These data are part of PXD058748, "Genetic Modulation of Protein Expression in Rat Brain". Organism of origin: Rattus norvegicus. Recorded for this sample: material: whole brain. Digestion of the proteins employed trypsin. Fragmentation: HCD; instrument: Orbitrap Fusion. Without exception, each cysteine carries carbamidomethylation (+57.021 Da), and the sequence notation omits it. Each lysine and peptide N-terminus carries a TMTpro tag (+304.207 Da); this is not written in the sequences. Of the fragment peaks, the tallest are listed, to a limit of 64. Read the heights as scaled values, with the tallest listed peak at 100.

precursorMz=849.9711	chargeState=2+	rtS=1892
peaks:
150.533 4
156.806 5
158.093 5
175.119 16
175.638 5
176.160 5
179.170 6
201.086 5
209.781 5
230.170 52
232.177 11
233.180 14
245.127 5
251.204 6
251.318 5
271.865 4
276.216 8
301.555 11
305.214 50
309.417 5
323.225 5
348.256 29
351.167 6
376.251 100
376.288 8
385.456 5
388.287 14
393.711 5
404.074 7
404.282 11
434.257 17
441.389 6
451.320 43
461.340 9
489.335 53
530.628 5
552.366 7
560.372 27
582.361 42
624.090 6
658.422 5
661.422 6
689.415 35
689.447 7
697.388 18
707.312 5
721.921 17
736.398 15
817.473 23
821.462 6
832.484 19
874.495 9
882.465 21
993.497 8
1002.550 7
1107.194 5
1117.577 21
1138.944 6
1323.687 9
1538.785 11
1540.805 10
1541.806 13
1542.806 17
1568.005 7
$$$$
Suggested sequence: ALAEQGQDMK (99%)
Modified residues: only the fixed ones; Backbone bonds with an ion: 9 of 9; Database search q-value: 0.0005; Taxon: Rattus norvegicus
Peak annotations: y1 at 451.320, y2 at 582.361, y3 at 697.388, y5 at 882.465, y9 at 1323.687, b1 at 376.251, b2 at 489.335, b3 at 560.372, b4 at 689.415, b5 at 817.473, b6 at 874.495, b7 at 1002.550, b8 at 1117.577, y6-17 at 993.497, a1 at 348.256, a2 at 461.340, a4 at 661.422, internal-AE at 201.086, intact tag at 305.214